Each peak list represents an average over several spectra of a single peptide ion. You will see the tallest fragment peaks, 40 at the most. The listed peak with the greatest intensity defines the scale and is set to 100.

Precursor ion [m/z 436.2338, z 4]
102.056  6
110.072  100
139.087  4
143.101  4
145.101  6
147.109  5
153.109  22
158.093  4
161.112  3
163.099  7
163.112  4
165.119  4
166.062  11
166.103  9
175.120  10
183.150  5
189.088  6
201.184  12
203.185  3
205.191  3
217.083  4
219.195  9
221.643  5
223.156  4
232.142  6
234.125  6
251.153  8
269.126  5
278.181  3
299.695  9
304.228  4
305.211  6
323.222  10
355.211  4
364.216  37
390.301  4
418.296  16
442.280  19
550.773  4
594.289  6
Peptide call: (itraq8)-IHSEEDERPIGR, almost certain
Matched intensity: 63% | Protein match: DNA-directed RNA polymerase subunit alpha (rpoA, P0A7Z4) | Protein positions: 159-170
Ions assigned: imm E (102.056), imm H (110.072), y1-NH3+ (158.093), y1+ (175.120), int(SE-CO) (189.088), int(SE) (217.083), y4++ (221.643), y2+ (232.142), b2++ (278.181), y5++ (299.695), whole tag (305.211), y6-H2O++ (355.211), y6++ (364.216), a1+ (390.301), b1+ (418.296), y4+ (442.280), y9++ (550.773), y10++ (594.289)

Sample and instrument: Sample species: Escherichia coli. These are HCD spectra.